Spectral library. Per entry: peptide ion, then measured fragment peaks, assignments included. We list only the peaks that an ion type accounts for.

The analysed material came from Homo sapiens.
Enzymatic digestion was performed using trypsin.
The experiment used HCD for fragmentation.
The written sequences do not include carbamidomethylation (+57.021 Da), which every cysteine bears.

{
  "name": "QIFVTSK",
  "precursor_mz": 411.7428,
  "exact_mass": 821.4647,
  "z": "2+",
  "m_z": [120.082, 129.103, 130.087, 147.114, 173.130, 201.124, 214.156, 216.135, 219.151, 224.141, 225.124, 234.146, 242.152, 247.146, 291.170, 317.184, 335.194, 348.194, 371.210, 372.191, 402.737, 416.253, 434.264, 470.277, 563.322, 581.333, 658.355, 694.420],
  "rel": [79, 50, 24, 38, 23, 9, 30, 13, 27, 27, 3, 47, 3, 14, 16, 6, 97, 3, 25, 14, 100, 7, 46, 17, 7, 87, 3, 6],
  "ion": ["imm(F)", "y1-H2O", "y1-NH3", "y1", "int(VT-CO)", "int(VT)", "a2", "y2-H2O", "int(FV-CO)", "b2-H2O", "b2-NH3", "y2", "b2", "int(FV)", "y5 2+", "y3-H2O", "y3", "int(FVT)", "b3-H2O", "b3-NH3", "precursor-H2O 2+", "y4-H2O", "y4", "b4-H2O", "y5-H2O", "y5", "b6-H2O", "y6"]
}
Posterior probability: 99%

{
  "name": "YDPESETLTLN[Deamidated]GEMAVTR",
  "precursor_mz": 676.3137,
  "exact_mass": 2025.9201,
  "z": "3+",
  "m_z": [136.076, 173.128, 175.119, 187.144, 197.129, 199.108, 201.122, 215.138, 217.082, 227.102, 251.102, 259.140, 276.167, 279.097, 296.124, 302.097, 314.135, 375.235, 443.176, 446.272, 496.243, 544.226, 577.313, 657.307, 706.355, 763.376, 804.302, 822.313, 860.398, 878.404, 935.397, 973.480, 991.485, 1018.442, 1074.522, 1092.542],
  "rel": [26, 15, 12, 30, 5, 11, 4, 10, 3, 21, 18, 5, 14, 20, 6, 6, 11, 19, 12, 31, 7, 7, 46, 7, 15, 45, 6, 7, 14, 100, 3, 5, 18, 5, 3, 7],
  "ion": ["imm(Y)", "int(VT-CO)", "y1", "int(TL-CO)", "int(TL-H2O)", "int(PE-CO)", "int(VT)", "int(TL)", "int(ES)", "int(PE)", "a2", "y2-NH3", "y2", "b2", "int(PES-H2O)", "int(N[Deamidated]GE)", "int(PES)", "y3", "int(PESE)", "y4", "y9 2+", "int(PESET)", "y5", "int(PESETL)", "y6", "y7", "b7-H2O", "b7", "y8-H2O", "y8", "b8", "y9-H2O", "y9", "b9-H2O", "y10-H2O", "y10"]
}
Posterior probability: 99%

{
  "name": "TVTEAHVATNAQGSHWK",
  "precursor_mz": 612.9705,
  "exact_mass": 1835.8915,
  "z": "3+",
  "m_z": [110.072, 129.102, 147.113, 159.091, 173.129, 181.108, 201.123, 203.103, 209.103, 209.140, 231.098, 237.135, 282.119, 308.172, 324.146, 333.192, 338.146, 363.173, 439.193, 468.198, 470.252, 557.283, 591.287, 596.292, 621.296, 639.308, 668.331, 703.850, 724.352, 725.338, 738.378, 742.363, 809.413, 809.891, 810.388, 813.400, 818.895, 892.447, 927.440, 1024.502, 1028.491, 1081.517, 1082.506, 1099.527, 1181.572, 1198.595],
  "rel": [13, 6, 2, 2, 100, 3, 20, 2, 8, 4, 4, 5, 5, 6, 4, 12, 3, 3, 18, 3, 5, 3, 2, 2, 3, 4, 6, 4, 4, 9, 4, 5, 2, 2, 7, 6, 14, 2, 5, 3, 8, 4, 5, 21, 2, 10],
  "ion": ["imm(H)", "y1-H2O", "y1", "imm(W)", "a2", "int(AH-CO)", "b2", "int(TE-CO)", "int(AH)", "int(HV-CO)", "int(TE)", "int(HV)", "int(GSH)", "int(AHV)", "int(HW)", "y2", "int(EAH)", "y6-NH3 2+", "int(TEAH)", "int(GSHW)", "y3", "y4", "y11-NH3 2+", "y5-H2O", "b6-H2O", "b6", "y12 2+", "y13 2+", "y6-H2O", "y6-NH3", "b7", "y6", "b8", "y15-H2O 2+", "y15-NH3 2+", "y7", "y15 2+", "b9-H2O", "y8", "b10", "y9", "y10-H2O", "y10-NH3", "y10", "y11-NH3", "y11"]
}
Posterior probability: 99%